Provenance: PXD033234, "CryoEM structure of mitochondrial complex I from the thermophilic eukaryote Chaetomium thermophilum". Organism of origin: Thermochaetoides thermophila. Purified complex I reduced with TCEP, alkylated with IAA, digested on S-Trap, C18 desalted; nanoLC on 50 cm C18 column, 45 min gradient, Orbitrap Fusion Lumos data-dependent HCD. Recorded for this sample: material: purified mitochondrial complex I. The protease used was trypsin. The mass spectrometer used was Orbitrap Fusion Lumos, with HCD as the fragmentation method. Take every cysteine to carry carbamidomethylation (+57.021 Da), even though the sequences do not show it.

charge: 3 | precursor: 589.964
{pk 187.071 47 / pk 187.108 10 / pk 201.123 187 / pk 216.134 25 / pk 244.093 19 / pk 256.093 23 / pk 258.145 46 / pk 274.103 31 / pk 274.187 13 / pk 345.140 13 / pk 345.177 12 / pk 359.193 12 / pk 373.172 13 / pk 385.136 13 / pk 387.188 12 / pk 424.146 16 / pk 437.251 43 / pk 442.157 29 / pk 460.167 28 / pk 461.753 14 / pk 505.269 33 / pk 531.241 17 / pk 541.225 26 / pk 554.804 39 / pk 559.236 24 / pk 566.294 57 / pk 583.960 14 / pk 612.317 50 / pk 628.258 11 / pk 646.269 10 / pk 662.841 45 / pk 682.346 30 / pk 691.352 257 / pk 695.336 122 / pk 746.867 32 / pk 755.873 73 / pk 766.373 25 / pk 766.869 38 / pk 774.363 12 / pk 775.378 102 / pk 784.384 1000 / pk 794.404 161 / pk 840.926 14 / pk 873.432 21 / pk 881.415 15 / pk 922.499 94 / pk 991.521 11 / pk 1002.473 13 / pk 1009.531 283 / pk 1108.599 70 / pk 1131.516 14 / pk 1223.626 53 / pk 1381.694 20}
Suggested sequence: SLGEGTDVSKVEEYVR [confident]
Modifications: none; Elemental formula: C75H122N20O29; Monoisotopic mass: 1766.8687 Da; Matched intensity: 90%; Bonds covered: 14 of 15; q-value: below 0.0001; Order not shown by the fragments: V15-R16
Matched peaks: int. GE 187.071, int. VS 187.108, b2+ 201.123, int. SK 216.134, int. GEG 244.093, int. GTD-H2O 256.093, b3+ 258.145, int. GTD 274.103, y2+ 274.187, int. GEGT 345.140, a4+ 359.193, int. GTDV 373.172, b4+ 387.188, y3+ 437.251, y7++ 461.753, y8++ 505.269, y9++ 554.804, y4+ 566.294, prec-H2O+++ 583.960, y10++ 612.317, y11++ 662.841, y12-H2O++ 682.346, y12++ 691.352, y5+ 695.336, y13-H2O++ 746.867, y13++ 755.873, y14-H2O++ 775.378, y14++ 784.384, y6+ 794.404, y15++ 840.926, y7+ 922.499, y8-H2O+ 991.521, y8+ 1009.531, y9+ 1108.599, y10+ 1223.626, y12+ 1381.694